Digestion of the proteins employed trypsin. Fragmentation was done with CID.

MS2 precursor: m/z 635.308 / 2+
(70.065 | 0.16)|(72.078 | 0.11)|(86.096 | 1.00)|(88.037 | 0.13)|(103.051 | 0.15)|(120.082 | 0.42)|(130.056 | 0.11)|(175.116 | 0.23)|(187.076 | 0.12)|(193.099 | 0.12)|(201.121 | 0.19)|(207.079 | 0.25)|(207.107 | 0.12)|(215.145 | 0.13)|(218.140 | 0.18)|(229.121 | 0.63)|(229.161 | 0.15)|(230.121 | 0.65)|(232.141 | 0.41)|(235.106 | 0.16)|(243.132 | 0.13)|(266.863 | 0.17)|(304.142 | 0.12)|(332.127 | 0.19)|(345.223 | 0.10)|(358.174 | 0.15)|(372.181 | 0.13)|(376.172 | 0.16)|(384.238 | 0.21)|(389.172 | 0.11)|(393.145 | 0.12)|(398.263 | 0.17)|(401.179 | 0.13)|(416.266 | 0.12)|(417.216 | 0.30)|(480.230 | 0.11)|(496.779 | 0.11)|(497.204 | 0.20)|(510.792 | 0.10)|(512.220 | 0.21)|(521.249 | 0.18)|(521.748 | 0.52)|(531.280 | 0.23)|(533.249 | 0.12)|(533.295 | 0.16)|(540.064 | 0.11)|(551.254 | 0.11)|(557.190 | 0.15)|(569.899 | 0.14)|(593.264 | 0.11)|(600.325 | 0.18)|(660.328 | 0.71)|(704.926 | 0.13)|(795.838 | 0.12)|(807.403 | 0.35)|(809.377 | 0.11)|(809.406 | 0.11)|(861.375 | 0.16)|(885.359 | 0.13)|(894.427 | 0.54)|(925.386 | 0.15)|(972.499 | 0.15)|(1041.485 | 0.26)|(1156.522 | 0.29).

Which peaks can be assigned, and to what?
ion	m/z
y1	175.116
y2	232.141
y3	345.223
y4	416.266
y5	531.280
y6	660.328
y7	807.403
y8	894.427
y9	1041.485
y9^2	521.249
y10	1156.522
b2	229.121
b8	925.386
b3-18	358.174
a2	201.121
int FS	235.106
int DFSF	497.204
immonium L/I	86.096
immonium F	120.082

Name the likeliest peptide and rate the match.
{"IDFSFEDALGR": "99%"}

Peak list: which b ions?
b2 and b8.

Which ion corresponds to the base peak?
The ion observed at m/z 86.096 is immonium L/I. It represents the immonium ion of leucine or isoleucine.